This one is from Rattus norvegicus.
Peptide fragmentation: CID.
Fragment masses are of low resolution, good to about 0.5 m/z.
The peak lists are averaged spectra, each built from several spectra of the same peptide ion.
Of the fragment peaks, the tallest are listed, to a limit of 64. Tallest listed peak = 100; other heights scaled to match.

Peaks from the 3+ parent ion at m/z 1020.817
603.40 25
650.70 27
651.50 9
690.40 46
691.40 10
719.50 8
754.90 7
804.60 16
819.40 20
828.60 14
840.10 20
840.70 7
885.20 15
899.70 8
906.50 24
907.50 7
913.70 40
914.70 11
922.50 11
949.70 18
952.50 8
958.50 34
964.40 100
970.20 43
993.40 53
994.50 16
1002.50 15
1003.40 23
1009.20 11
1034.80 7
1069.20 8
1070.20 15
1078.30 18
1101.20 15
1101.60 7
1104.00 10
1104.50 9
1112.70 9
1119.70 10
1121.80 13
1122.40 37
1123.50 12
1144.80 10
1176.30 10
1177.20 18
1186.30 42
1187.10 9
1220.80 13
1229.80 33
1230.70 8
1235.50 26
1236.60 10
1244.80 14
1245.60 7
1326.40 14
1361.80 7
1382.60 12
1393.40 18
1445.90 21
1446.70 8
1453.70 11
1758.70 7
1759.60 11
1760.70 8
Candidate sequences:
* GIPAAYHLVSQSHMDAFLESSESPTETR (confidence 99%)
Modified residues: none
Matched intensity: 71%
Protein match: Alpha-2-macroglobulin (A2m, P06238)
Residues: 702-729
Ions assigned:
  603.40 y5
  690.40 y6
  691.40 y6 iso1
  804.60 b15++
  819.40 y7
  840.10 b16++
  906.50 y8
  907.50 y8 iso1
  913.70 b17++
  922.50 b9
  964.40 y26+++
  970.20 b18++
  993.40 y9
  994.50 y9 iso1
  1034.80 b19++
  1069.20 b20-H2O++
  1070.20 y19++
  1078.30 b20++
  1104.50 y10-H2O
  1112.70 b21-H2O++
  1119.70 y20++ or b11-H2O
  1121.80 b21++
  1122.40 y10
  1123.50 y10 iso1
  1176.30 y21++
  1177.20 b22-H2O++
  1186.30 b22++
  1220.80 b23-H2O++
  1229.80 b23++
  1235.50 y11
  1236.60 y11 iso1
  1244.80 y22++
  1326.40 y23++
  1382.60 y12
  1393.40 b26++
  1445.90 y26++
  1453.70 y13